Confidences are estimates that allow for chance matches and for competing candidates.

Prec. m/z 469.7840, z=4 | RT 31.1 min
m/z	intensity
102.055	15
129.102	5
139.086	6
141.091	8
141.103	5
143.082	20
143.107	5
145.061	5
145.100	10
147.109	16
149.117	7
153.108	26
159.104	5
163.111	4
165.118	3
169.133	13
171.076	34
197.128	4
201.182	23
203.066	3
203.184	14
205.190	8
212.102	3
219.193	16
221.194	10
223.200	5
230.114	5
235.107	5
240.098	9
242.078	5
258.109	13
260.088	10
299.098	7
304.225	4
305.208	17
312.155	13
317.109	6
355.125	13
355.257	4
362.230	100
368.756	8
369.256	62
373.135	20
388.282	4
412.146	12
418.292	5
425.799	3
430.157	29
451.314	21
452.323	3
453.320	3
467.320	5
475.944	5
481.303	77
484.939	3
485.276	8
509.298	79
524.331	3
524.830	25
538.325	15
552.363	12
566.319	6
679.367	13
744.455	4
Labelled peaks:
451.314: y1 +K(itraq8)
552.363: y2 +T
369.256: b1++ +(itraq8)-K(itraq8)
467.320: b3++ +PV
524.830: b4++ +D
102.055: immonium E
305.208: whole tag
Leading candidate: (itraq8)-K(itraq8)PVDFETK(itraq8) 90%
PTMs: an iTRAQ 8-plex tag on the N-terminus, an iTRAQ 8-plex tag on K1 and an iTRAQ 8-plex tag on K8
Elemental formula: C65[13C]21H142N19[15N]3O23
Monoisotopic mass: 1875.1234 Da
Error: -8.8 ppm
Cleavages seen: 5 of 7
Neutral mass: 1875.107 Da
Order not fixed by the main ion series: P2-V3, F5-E6

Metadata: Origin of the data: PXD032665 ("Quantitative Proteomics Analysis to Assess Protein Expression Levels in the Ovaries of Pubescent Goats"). This sample is of Capra hircus origin. Experimental condition: strain: Anhui white goat; material: ovary; itraq mix: prepubertal and pubertal ovaries. The sample was digested using trypsin. Data acquired on Q Exactive HF.